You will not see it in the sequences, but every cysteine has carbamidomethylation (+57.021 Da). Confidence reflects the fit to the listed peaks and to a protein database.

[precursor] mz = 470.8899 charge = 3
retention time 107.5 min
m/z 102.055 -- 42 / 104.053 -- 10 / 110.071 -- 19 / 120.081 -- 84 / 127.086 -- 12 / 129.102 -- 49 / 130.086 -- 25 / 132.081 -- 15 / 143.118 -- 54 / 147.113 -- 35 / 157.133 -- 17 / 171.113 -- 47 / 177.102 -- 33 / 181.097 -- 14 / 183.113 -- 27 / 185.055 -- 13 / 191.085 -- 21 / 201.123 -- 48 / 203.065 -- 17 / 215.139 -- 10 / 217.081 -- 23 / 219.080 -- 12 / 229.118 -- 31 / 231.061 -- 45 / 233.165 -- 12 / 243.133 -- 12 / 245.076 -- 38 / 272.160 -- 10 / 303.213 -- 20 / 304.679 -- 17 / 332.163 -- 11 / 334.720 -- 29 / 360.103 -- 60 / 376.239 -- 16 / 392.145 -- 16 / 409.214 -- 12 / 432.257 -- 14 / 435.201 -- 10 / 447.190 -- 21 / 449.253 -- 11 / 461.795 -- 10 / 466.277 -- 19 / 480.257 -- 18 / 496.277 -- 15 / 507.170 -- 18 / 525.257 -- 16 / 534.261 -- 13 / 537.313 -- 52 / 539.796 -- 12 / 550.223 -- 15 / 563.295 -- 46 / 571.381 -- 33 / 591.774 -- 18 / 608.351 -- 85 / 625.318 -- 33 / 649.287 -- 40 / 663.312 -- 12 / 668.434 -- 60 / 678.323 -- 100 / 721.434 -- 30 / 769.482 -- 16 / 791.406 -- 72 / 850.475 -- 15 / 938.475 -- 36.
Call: LDDEFLDMERK, 99%
Theoretical neutral mass: 1409.6497 Da
Error: -1.3 ppm
Explained intensity: 44%
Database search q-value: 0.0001
Source protein: Endophilin-A3 (SH3GL3, Q99963)
Protein's organism: Homo sapiens
Order taken from the database: none
Ion assignments:
147.113 y1
303.213 y2
432.257 y3
563.295 y4
678.323 y5
791.406 y6
938.475 y7
534.261 y8(2+)
591.774 y9(2+)
649.287 y10(2+)
229.118 b2
129.102 y1-H2O
130.086 y1-NH3
525.257 y8-H2O(2+)
201.123 a2
360.103 int(DDE)
392.145 int(DEF)
507.170 int(DDEF)
102.055 imm E
104.053 imm M
120.081 imm F
Probably co-isolated: M[+15.9949]ALDIEIAAYRK [z=3] - b2 219.080, b3 332.163, b4 447.190, y3 466.277, y4 537.313, y5 608.351, y6 721.434, y7 850.475

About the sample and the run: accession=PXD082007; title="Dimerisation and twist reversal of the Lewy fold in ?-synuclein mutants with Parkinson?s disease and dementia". The sample was prepared from Homo sapiens. Conditions of this sample: material: brain; extract: sarkosyl-insoluble fraction; method: label-free LC-MS/MS, Q Exactive Plus. The proteins underwent trypsin digestion. Fragmentation was done with HCD.